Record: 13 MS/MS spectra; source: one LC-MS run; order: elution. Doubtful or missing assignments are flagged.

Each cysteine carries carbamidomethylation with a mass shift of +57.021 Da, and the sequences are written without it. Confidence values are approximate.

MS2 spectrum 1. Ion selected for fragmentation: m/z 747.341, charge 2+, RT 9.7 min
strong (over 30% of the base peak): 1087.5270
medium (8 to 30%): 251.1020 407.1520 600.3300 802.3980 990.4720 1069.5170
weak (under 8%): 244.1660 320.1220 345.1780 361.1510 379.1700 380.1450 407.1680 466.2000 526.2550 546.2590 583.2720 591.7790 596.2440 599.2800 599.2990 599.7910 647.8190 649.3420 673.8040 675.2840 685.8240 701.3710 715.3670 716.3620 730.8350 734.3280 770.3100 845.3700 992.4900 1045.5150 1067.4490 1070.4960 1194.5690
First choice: DYQPSTSDATPSPK
Posterior probability: 90%
Modified residues: none
Order taken from the database: D1-Q3, S5-T6, A9-S12, P13-K14
Labelled peaks:
  1087.53 y11
  251.10 a2
  802.40 y8
  407.15 b3
  990.47 y10
  1069.52 y11-H2O
  600.33 y6
  599.79 y12-NH3++
  599.30 y12-H2O++
  715.37 y7
  244.17 y2
  1070.50 y11-NH3

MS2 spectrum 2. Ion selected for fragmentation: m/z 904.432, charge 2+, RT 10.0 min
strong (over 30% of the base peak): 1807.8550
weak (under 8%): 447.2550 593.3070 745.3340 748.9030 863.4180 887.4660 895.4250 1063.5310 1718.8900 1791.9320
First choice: DATDDKVTVESAEATQK
Posterior probability: 60%
Lower-ranked matches: none of these (prob. 40%)
Labelled peaks:
  1807.86 p
  745.33 b7
  895.43 p-H2O++
  1063.53 y10
  447.26 y4
  863.42 y8

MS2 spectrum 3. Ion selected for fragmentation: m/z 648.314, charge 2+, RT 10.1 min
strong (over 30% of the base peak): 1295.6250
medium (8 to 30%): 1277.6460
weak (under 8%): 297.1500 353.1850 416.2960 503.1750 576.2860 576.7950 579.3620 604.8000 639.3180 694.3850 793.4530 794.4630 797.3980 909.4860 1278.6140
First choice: SGENDVDYIKR
Posterior probability: 99%
Modified residues: none
Order taken from the database: E3-D5, I9-R11
Labelled peaks:
  1295.63 p
  694.39 y5
  579.36 y4
  416.30 y3
  503.18 b5
  793.45 y6
  576.29 y9++
  604.80 y10++

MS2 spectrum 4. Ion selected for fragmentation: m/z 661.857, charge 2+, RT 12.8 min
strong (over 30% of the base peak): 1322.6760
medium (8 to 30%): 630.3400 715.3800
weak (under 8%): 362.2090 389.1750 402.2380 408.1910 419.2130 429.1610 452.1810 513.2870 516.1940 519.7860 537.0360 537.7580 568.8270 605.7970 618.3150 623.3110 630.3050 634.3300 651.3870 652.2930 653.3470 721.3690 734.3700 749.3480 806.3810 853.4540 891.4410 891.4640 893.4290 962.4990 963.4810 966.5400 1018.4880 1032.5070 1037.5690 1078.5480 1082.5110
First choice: GEVAINHQIDVK
Posterior probability: 90%
Modified residues: none
Order taken from the database: G1-E2, N6-H7, Q8-I9, D10-K12
Labelled peaks:
  1037.57 y9
  853.45 y7
  568.83 y10++
  653.35 p-NH3++
  966.54 y8
  962.50 b9
  721.37 b7

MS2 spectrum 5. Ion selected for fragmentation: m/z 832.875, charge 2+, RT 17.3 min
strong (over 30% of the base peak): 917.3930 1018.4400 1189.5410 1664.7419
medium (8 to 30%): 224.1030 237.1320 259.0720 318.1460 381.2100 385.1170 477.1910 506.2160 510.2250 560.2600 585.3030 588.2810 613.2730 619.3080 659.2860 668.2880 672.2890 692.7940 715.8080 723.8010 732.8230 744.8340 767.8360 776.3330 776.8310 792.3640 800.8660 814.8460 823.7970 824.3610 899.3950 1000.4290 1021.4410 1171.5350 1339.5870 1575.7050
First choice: ISEM[Oxidation]GITEDEYYAK
Posterior probability: 90%
Modified residues: oxidation on M4
Order taken from the database: M4-I6, E8-Y11, Y12-K14
Labelled peaks:
  1664.74 p
  1018.44 y8
  917.39 y7
  381.21 y3
  776.83 y13++ M+1
  1000.43 y8-H2O
  659.29 y11-H2O++
  824.36 p-NH3++
  776.33 y13++
  899.40 y7-H2O
  723.80 y12-H2O++
  1171.54 y10-NH3
  732.82 y12++
  668.29 y11++

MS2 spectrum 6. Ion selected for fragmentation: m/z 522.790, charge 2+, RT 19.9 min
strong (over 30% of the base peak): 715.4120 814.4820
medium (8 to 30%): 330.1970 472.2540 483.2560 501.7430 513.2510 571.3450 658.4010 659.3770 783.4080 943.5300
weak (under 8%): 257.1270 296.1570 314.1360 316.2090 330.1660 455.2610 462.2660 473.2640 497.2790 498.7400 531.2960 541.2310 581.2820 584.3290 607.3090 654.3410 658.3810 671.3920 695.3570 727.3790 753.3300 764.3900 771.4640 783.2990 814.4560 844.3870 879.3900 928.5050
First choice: TEVGPVFAPK
Posterior probability: 99%
Modified residues: none
Order taken from the database: P5-V6, F7-K10
Labelled peaks:
  715.41 y7
  814.48 y8
  783.41 b8-H2O
  943.53 y9
  658.40 y6
  330.17 b3
  462.27 y4

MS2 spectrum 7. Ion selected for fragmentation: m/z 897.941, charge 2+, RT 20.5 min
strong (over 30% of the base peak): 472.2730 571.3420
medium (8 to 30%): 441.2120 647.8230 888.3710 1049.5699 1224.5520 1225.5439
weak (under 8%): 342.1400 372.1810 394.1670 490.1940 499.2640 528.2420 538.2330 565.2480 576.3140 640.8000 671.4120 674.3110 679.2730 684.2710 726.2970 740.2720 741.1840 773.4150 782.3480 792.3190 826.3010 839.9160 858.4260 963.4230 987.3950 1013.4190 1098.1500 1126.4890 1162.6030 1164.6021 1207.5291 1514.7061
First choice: NAVSSSSNTNYVVPLDK
Posterior probability: 90%
Modified residues: none
Order taken from the database: N1-S4, N8-V12, P14-K17
Labelled peaks:
  472.27 y4
  571.34 y5
  1224.55 b12
  372.18 b4
  528.24 b6-H2O
  1162.60 y10

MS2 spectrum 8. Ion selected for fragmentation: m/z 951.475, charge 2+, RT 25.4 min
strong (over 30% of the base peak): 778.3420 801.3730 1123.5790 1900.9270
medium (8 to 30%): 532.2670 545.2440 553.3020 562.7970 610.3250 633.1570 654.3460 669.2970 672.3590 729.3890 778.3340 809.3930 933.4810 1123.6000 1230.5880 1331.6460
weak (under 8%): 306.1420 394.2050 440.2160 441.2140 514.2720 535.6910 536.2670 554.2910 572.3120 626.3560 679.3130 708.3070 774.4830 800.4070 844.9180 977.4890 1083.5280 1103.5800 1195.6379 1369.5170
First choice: QDITITGASTLPGDEVER
Posterior probability: 90%
Modified residues: none
Order taken from the database: Q1-I5, S9-L11, P12-D14, E15-R18
Labelled peaks:
  801.37 y7
  1230.59 y12
  654.35 b6-H2O
  532.27 y4
  553.30 b5-H2O
  672.36 b6
  1331.65 y13
  729.39 b7
  554.29 b5-NH3
  800.41 b8
  514.27 y4-H2O
  440.22 b4-H2O

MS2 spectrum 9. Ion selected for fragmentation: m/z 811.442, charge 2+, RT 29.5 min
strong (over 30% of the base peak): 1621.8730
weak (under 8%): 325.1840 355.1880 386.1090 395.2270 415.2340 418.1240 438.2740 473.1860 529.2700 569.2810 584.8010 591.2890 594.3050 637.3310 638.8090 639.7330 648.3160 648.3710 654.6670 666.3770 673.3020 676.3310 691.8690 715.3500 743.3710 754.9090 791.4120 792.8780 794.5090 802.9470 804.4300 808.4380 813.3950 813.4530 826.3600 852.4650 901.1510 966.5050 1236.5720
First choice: [Acetyl]-AKPVQIEVWNPNGK
Posterior probability: 90%
Modified residues: acetylation on the N-terminus
Order taken from the database: K2-V4, Q5-V8, P11-K14
Labelled peaks:
  1621.87 p
  438.27 b4
  754.91 y13++
  415.23 y4
  529.27 y5
  715.35 y6

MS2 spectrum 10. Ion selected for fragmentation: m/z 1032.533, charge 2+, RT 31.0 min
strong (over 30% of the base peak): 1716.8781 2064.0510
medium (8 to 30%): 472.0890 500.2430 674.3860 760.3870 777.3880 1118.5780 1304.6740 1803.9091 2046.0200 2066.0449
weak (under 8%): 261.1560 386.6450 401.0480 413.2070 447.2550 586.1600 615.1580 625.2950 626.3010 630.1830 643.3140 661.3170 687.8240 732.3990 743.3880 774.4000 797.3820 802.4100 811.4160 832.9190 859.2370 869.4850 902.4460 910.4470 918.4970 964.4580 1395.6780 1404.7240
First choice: FLSPSEVSVDTVEGGNTVVK
Posterior probability: 90%
Modified residues: none
Order taken from the database: F1-L2, P4-E6, S8-V9, D10-E13, G14-K20
Labelled peaks:
  2064.05 p
  1716.88 y17
  1803.91 y18
  760.39 b7
  1304.67 y13
  1118.58 y11
  674.39 y7
  643.31 b6-H2O
  413.21 int. PSEV
  661.32 b6
  902.45 y18++
  732.40 a7
  261.16 b2

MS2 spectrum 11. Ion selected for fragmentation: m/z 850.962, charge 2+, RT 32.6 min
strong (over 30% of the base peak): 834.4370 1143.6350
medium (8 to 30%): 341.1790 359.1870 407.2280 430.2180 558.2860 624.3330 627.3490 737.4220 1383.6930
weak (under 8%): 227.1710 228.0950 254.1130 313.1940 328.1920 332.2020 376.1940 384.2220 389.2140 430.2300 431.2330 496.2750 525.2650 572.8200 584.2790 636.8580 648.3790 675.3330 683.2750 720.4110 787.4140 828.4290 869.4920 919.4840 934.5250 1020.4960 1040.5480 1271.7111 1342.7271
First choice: SSALAQPLVDAQIPYK
Posterior probability: 90%
Modified residues: none
Order taken from the database: S1-L4, P7-V9, D10-A11, Q12-I13, P14-K16
Labelled peaks:
  1143.64 y10
  834.44 y7
  627.35 y11-H2O++
  558.29 b6
  407.23 y3
  359.19 b4
  341.18 b4-H2O
  624.33 int. PLVDAQ
  1271.71 y11
  228.10 b3-H2O
  1342.73 y12
  430.23 b5
  384.22 int. ALAQ
  648.38 y5
  496.28 int. PLVDA

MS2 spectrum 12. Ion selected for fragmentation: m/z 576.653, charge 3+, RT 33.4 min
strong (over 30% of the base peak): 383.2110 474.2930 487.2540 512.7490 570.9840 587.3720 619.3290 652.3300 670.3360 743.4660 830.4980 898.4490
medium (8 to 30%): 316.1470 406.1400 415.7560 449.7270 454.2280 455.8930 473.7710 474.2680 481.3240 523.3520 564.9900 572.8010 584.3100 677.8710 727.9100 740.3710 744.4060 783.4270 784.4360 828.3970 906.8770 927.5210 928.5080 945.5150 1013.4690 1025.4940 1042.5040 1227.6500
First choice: KDPLESIDSGVLVVEK
Posterior probability: 90%
Modified residues: none
Order taken from the database: K1-S6, V13-K16
Labelled peaks:
  743.47 y7
  830.50 y8
  670.34 b6
  474.29 y4
  652.33 b6-H2O
  383.21 b7-H2O++
  587.37 y5
  570.98 p-NH3+++
  898.45 b8
  512.75 b10-H2O++
  619.33 b12-NH3++
  415.76 y8++
  1025.49 b10-NH3
  928.51 y9-NH3
  945.52 y9
  783.43 b7
  927.52 y9-H2O
  1042.50 b10
  449.73 b8++

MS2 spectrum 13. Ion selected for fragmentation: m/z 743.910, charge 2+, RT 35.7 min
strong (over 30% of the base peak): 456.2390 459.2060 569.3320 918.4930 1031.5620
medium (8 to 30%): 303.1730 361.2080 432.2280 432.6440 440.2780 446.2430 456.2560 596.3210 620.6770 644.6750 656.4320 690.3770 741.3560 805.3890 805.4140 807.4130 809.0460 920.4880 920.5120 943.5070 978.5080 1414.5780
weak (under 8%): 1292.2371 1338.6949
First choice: LENVLLDETLTAR
Posterior probability: 90%
Modified residues: none
Order taken from the database: L1-V4, E8-R13
Labelled peaks:
  918.49 y8
  1031.56 y9
  569.33 b5
  456.24 b4
  459.21 int. LDET
  690.38 y6
  805.41 y7

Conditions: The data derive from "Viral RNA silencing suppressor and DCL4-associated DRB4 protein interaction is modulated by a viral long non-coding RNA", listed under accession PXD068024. Sample source (organism): Nicotiana benthamiana. The sample: material: leaf; treatment: TurboID-EYFP-p14 (bait); extract: streptavidin enrichment of biotinylated proteins; dose: 200 µM biotin; time: 40 h post-infiltration plus 6 h biotin; method: timsTOF Pro 2, DDA. Proteins were cut into peptides with trypsin.